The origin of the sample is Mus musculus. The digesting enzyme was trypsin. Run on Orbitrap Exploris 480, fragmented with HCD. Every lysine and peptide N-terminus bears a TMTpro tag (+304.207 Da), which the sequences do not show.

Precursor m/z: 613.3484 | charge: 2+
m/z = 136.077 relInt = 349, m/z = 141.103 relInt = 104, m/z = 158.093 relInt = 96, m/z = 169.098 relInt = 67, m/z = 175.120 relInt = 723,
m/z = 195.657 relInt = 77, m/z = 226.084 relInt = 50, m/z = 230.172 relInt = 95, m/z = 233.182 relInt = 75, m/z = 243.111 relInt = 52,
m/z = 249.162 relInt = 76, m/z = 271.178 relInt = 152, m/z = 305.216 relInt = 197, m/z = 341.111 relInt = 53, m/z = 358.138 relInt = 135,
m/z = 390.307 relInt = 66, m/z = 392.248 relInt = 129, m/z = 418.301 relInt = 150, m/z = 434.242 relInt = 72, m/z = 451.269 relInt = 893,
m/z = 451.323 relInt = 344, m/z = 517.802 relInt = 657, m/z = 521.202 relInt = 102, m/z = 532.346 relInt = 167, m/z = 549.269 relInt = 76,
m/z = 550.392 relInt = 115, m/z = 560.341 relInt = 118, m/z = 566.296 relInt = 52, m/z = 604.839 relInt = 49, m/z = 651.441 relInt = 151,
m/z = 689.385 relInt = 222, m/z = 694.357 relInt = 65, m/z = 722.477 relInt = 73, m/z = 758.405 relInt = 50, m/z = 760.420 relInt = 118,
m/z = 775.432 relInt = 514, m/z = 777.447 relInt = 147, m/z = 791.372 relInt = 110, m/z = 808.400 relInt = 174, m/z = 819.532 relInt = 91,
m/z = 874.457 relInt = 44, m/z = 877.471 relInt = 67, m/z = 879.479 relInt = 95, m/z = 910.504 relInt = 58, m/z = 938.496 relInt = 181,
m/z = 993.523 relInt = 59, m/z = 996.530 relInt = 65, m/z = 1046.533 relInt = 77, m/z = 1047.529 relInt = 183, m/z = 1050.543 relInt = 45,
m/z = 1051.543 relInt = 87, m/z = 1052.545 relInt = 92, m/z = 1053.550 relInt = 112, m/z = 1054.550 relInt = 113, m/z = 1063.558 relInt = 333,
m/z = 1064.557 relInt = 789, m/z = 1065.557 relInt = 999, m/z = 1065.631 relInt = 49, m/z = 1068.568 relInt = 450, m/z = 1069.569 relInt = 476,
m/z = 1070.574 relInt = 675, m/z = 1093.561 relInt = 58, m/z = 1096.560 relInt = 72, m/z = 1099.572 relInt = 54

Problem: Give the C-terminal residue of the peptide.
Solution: Arginine, written R.

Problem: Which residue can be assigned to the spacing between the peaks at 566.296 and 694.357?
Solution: The distance between the peaks is 128.061, which fits the residue mass of glutamine (Q), 128.059.

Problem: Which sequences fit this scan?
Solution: {"INQDYIR": 0.99}

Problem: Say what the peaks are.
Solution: 136.077 imm Y | 158.093 y1-NH3+ | 175.120 y1+ | 271.178 y2-NH3+ | 305.216 cleaved tag | 358.138 internal-NQD | 390.307 a1+ | 418.301 b1+ | 434.242 y3-NH3+ | 451.269 y3+ | 521.202 internal-NQDY | 532.346 b2+ | 549.269 y4-NH3+ | 566.296 y4+ | 604.839 prec-NH3++ | 694.357 y5+ | 758.405 b4-NH3+ | 775.432 b4+ | 791.372 y6-NH3+ | 808.400 y6+ | 910.504 a5+ | 938.496 b5+

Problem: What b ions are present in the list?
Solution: b1, b2, b4 and b5.

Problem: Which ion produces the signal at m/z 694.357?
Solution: m/z 694.357 corresponds to y5+, i.e. the last 5 residues (QDYIR), charge 1+.

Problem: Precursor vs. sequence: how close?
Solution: Theory gives m/z 613.3466; the error is then +2.9 ppm.

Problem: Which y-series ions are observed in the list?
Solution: y1, y3, y4, y5 and y6.